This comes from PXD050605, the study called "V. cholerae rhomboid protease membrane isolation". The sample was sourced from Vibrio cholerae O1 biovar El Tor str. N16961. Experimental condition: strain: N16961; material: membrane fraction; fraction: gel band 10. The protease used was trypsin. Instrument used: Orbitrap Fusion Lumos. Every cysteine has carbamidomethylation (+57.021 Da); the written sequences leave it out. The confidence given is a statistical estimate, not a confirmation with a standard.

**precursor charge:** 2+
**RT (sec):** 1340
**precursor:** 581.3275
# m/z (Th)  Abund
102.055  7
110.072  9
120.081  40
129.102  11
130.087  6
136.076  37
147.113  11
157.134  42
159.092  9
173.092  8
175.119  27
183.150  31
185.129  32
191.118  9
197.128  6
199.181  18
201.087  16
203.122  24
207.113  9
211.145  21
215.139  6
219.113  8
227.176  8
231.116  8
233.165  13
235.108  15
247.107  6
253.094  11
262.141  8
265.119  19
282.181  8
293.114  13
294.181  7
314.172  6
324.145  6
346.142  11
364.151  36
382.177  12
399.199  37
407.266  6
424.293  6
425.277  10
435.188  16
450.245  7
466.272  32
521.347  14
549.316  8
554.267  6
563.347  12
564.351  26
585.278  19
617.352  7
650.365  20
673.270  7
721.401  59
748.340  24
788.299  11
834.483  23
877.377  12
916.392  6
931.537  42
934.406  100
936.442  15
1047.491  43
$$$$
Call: MVPLATVFQR (confidence 0.99)
Calculated monoisotopic mass: 1160.6376 Da | Intensity explained: 26% | Backbone bonds with an ion: 7 of 9 | Protein match: Chemotaxis protein CheA (VC_1397, Q9KS63) | Protein's organism: Vibrio cholerae | Measured neutral mass: 1160.640 Da | Residues the ladder does not order: M1-V2, F8-Q9
Ion assignments: 120.08 Imm-F; 175.12 y1; 203.12 a2; 231.12 b2; 282.18 internal PLA; 450.25 y3; 466.27 y8++; 549.32 y4; 650.37 y5; 721.40 y6; 834.48 y7; 931.54 y8